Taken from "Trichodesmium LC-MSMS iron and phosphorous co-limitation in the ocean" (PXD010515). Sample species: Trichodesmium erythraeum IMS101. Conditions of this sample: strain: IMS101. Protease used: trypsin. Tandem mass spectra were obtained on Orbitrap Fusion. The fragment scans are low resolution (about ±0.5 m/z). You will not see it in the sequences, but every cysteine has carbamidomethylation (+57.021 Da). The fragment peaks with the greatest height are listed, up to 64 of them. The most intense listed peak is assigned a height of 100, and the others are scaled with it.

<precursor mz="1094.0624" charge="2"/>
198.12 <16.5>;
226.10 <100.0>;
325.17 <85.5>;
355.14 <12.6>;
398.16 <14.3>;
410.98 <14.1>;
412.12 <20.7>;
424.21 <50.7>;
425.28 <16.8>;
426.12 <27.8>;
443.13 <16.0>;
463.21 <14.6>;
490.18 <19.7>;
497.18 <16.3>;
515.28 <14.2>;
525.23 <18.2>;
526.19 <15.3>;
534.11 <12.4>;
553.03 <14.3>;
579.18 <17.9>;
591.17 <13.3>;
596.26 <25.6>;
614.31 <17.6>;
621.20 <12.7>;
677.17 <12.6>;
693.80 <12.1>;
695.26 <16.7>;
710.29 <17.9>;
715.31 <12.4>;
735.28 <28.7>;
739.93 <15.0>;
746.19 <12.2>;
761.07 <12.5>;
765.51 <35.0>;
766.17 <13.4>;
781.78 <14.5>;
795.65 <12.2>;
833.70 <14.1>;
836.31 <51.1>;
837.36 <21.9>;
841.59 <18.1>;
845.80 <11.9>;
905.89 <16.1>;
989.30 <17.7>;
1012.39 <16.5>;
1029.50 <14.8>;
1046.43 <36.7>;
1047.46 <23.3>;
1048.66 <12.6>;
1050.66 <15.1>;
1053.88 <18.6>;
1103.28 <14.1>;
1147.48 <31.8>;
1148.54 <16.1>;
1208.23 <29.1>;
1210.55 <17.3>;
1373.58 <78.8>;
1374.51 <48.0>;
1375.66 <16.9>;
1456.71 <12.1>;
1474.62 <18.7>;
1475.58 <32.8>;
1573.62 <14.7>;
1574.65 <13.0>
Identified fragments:
1373.58  y13
836.31  y8
1374.51  y13 M+1
1046.43  y10
1147.48  y11
735.28  y7
596.26  b6-H2O
1047.46  y10 M+1
837.36  y8 M+1
1474.62  y14
614.31  b6
1210.55  a12
695.26  b7-H2O
1012.39  a10
497.18  b5-H2O
1148.54  y11 M+1
1050.66  y20²⁺
1573.62  y15
463.21  y4
515.28  b5
1574.65  y15 M+1
621.20  y6
Match: STTPQVVTPETPITNGTTSQK
Certainty: confident, 99%
Runners-up: nothing close
Modifications: none
Molecular formula: C92H155N25O36
Monoisotopic mass: 2186.1067 Da
Error: +1.6 ppm
Share of listed intensity explained: 38%
Bonds covered: 11 of 20
Species: Trichodesmium erythraeum
Observed mass: 2186.110 Da
Residues whose order the peaks leave open: T2-Q5, P9-E10, P12-I13, G16-T17, T18-K21